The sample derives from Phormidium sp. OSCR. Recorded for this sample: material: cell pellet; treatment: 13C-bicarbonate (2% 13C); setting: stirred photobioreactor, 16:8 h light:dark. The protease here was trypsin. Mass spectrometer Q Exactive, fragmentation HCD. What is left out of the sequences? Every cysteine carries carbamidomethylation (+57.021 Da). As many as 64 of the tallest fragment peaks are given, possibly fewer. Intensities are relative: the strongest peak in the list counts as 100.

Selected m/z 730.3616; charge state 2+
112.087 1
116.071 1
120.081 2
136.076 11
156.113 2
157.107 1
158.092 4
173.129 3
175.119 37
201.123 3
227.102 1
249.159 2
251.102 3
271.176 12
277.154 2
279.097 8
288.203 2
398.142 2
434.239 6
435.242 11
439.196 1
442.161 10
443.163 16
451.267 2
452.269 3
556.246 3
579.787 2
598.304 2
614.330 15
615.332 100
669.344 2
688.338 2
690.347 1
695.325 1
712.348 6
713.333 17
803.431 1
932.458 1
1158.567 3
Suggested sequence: SLTPEELELASDR - probable, 90%
Molecular formula: C61H102N16O25; Calculated monoisotopic mass: 1458.7202 Da; Matched intensity: 19%; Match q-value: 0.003; Observed mass: 1458.709 Da
Peak labels:
* 175.12 = y1
* 690.35 = y6
* 803.43 = y7
* 932.46 = y8
* 1158.57 = y10
* 579.79 = y10++
* 201.12 = b2
* 157.11 = y1-H2O
* 158.09 = y1-NH3
* 173.13 = a2
* 112.09 = immonium R-NH3